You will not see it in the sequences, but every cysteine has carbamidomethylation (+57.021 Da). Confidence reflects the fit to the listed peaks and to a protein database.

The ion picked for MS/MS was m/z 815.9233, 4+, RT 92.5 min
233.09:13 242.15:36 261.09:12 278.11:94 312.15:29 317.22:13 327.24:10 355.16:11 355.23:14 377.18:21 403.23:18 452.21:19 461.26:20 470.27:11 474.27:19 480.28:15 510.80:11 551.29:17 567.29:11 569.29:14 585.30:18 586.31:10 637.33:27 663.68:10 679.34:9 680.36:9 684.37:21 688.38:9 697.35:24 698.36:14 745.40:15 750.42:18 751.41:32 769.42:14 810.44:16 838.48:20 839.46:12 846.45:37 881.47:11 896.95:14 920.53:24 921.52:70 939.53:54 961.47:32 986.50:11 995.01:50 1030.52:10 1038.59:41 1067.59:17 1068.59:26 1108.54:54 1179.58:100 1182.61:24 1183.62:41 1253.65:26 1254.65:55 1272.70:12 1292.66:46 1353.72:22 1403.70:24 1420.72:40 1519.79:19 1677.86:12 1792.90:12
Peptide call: GIAIKPSGNTVYAPVDGTVQIAFDTGHAYGIK
Posterior probability: 0.90
Modifications: none
Elemental formula: C148H230N38O45
Calculated mass: 3259.6877 Da
Explained intensity: 55%
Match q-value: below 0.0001
Residues whose order the peaks leave open: G1-A3, K5-N9, P14-V15, G17-T18, H27-A28, G30-K32
Assigned peaks:
1179.58 y11
921.52 b10-H2O
1108.54 y10
939.53 b10
995.01 y19++
1292.66 y12
1038.59 b11
1420.72 y13
846.45 y8
242.15 b3
961.47 y9
312.15 int(PVD)
1403.70 y13-NH3
838.48 b9
461.26 b10-H2O++
1519.79 y14
745.40 y7
480.28 y4
355.23 b4
569.29 int(PVDGTV)
896.95 y17++
317.22 y3
1272.70 b13
1677.86 y16
1792.90 y17
470.27 b10++
986.50 y19-NH3++
510.80 b11-H2O++
663.68 y19+++
1030.52 y20++
327.24 a4
688.38 y6
Probably co-isolated: YNVADFGLIYAGAQK (2+), giving b2 278.11, b3 377.18, y5 474.27, y6 637.33, y7 750.42, y10 1067.59, y11 1182.61, y12 1253.65

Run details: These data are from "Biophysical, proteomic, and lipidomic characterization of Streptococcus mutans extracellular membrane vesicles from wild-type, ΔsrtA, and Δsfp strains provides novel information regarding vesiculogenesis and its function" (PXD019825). The sample material stems from Streptococcus mutans serotype C. Recorded for this sample: material: cytoplasmic membrane; medium: Terleckyj defined medium; genotype: wild type. The digest was prepared with trypsin. Instrument = Q Exactive HF.